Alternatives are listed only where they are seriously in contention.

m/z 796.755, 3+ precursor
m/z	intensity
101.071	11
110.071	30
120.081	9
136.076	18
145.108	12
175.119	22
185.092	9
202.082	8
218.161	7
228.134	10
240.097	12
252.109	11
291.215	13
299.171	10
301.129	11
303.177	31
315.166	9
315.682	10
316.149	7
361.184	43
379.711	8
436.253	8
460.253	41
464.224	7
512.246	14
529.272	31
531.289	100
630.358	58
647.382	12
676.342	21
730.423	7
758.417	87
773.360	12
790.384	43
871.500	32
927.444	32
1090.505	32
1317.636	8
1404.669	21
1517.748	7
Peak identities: 101.071 -> Q immonium | 110.071 -> H immonium | 120.081 -> F immonium | 136.076 -> Y immonium | 145.108 -> intact tag | 175.119 -> y1 | 202.082 -> int. SN | 218.161 -> a1 | 228.134 -> int. VQ | 252.109 -> int. HN | 299.171 -> int. AVQ | 301.129 -> int. YH | 303.177 -> y2 | 315.166 -> int. ISN | 361.184 -> b2 | 460.253 -> b3 | 464.224 -> y7²⁺ | 512.246 -> y4-NH3 | 529.272 -> y4 | 531.289 -> b4 | 630.358 -> b5 | 676.342 -> y5 | 730.423 -> a6 | 758.417 -> b6 | 773.360 -> y6-NH3 | 790.384 -> y6 | 871.500 -> b7 | 927.444 -> y7 | 1090.505 -> y8 | 1317.636 -> y10 | 1404.669 -> y11 | 1517.748 -> y12
Putative IDs:
1. [iTRAQ4plex]-TDVAVQIISNIYHNFPEQR	0.99
Calculated mass: 2387.2355 Da | Intensity explained: 91% | Backbone bonds with an ion: 15 of 18 | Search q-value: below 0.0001 | From protein: RNA helicase aquarius (Aqr, Q8CFQ3) | Taxon: Mus musculus | Measured neutral mass: 2387.243 Da | Residues the ladder does not order: T1-D2, N10-I11, P16-E17

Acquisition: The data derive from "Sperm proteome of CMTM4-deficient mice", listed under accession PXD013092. Biological source: Mus musculus. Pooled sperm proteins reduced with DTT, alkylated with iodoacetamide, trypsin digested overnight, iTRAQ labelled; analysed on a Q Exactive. The digestion used trypsin. The measurements were made on Q Exactive.